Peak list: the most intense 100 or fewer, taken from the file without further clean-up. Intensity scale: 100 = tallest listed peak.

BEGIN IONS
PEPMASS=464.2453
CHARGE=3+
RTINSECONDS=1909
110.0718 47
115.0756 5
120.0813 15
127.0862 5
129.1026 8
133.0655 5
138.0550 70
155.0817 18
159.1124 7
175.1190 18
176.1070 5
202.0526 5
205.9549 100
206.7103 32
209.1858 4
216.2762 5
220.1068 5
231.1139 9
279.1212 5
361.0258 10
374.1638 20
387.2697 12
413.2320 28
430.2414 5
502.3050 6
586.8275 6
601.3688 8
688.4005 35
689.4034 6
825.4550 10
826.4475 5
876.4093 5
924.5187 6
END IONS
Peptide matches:
  AM(+15.99)FTVHSVDLVR: 0.99
Calculated mass: 1389.7075 Da
Explained intensity: 41%
Bonds covered: 8 of 11
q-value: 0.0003
From protein: Putative [LysW]-L-2-aminoadipate/[LysW]-L-glutamate phosphate reductase (lysY, Q8U0B6)
Position in protein: 211-222
Taxon: Pyrococcus furiosus
Stretches of unproven order: A1-M2, F3-T4, L10-V11
Fragment annotation:
110.0718,Imm-H
120.0813,Imm-F
155.0817,b2-CH4SO
175.1190,y1
387.2697,y3
413.2320,y7²⁺
502.3050,y4
586.8275,y10²⁺
601.3688,y5
688.4005,y6
689.4034,y6 M+1
825.4550,y7
924.5187,y8

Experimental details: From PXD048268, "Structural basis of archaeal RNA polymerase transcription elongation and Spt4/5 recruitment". The sample was prepared from Pyrococcus furiosus. Sample details: strain: HisOnly; material: His-tag affinity eluate from cell lysate; genotype: plasmid expressing 6xHis-tag only; treatment: pulldown bait: His-tag only (control); time: 12 hours growth; medium: half-strength SME with yeast extract, peptone, pyruvate; setting: 95 °C, anaerobic. Proteolysis was carried out with trypsin. The mass spectrometer used for acquisition was Q Exactive HF.